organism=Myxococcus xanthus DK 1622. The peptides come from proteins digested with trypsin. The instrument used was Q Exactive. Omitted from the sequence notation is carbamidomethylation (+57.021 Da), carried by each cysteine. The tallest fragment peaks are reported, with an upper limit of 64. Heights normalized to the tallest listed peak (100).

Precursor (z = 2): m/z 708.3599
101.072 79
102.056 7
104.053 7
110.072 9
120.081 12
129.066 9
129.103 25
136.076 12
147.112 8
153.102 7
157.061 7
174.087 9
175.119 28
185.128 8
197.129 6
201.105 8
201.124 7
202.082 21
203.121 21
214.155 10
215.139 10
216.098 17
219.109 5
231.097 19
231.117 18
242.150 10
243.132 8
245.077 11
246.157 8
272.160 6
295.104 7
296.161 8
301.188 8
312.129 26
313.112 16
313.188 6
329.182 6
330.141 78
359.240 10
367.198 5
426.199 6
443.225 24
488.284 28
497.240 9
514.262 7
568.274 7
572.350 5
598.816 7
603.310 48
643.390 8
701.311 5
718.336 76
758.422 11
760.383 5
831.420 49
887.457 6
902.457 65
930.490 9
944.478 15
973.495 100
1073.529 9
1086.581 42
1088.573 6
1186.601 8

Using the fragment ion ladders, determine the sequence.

Precursor neutral mass is 1414.705 Da (m/z 708.3599, charge state 2+).

y ions, from the C-terminus, starting at water plus a proton (19.018):
y1 175.119: +156.101 = R
y2 246.157: +71.038 = A
y3 359.240: +113.083 = L/I
y4 488.284: +129.044 = E
y5 603.310: +115.026 = D
y6 718.336: +115.026 = maybe D
y7 831.420: +113.084 = L/I
y8 902.457: +71.037 = A
y9 973.495: +71.038 = A
y10 1086.581: +113.086 = L/I
Going from the last y ion to the whole peptide (MH+): 329.13 = a gap (residues unknown)

b ions, from the N-terminus, starting at a proton (1.007):
b2 202.082: +201.075 = tentatively N + S, order unknown
b3 330.141: +128.059 = Q
b4 443.225: +113.084 = L/I
b5 514.262: +71.037 = A

Partial sequence: [201.075]QLAAL[115.026]DELAR. I and L are not distinguished.

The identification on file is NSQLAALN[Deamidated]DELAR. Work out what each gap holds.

NS weighs 201.075, for the gap of 201.075.
N[Deamidated] weighs 115.027, for the gap of 115.026.
Its calculated mass is 1414.705 Da, and the precursor gives 1414.705.

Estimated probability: 99%
Assigned peaks:
m/z 101.07: Q immonium
m/z 102.06: E immonium
m/z 174.09: a2
m/z 175.12: y1
m/z 185.13: int(LA)
m/z 202.08: b2
m/z 214.16: int(QL-CO)
m/z 215.14: int(EL-CO)
m/z 216.10: int(SQ)
m/z 242.15: int(QL)
m/z 243.13: int(EL)
m/z 245.08: int(DE)
m/z 246.16: y2
m/z 312.13: b3-H2O
m/z 313.11: b3-NH3
m/z 313.19: int(QLA)
m/z 329.18: int(SQL)
m/z 330.14: b3
m/z 359.24: y3
m/z 426.20: b4-NH3
m/z 443.23: b4
m/z 488.28: y4
m/z 497.24: b5-NH3
m/z 514.26: b5
m/z 568.27: b6-NH3
m/z 598.82: y11-H2O²⁺
m/z 603.31: y5
m/z 701.31: y6-NH3
m/z 718.34: y6
m/z 831.42: y7
m/z 902.46: y8
m/z 973.50: y9
m/z 1086.58: y10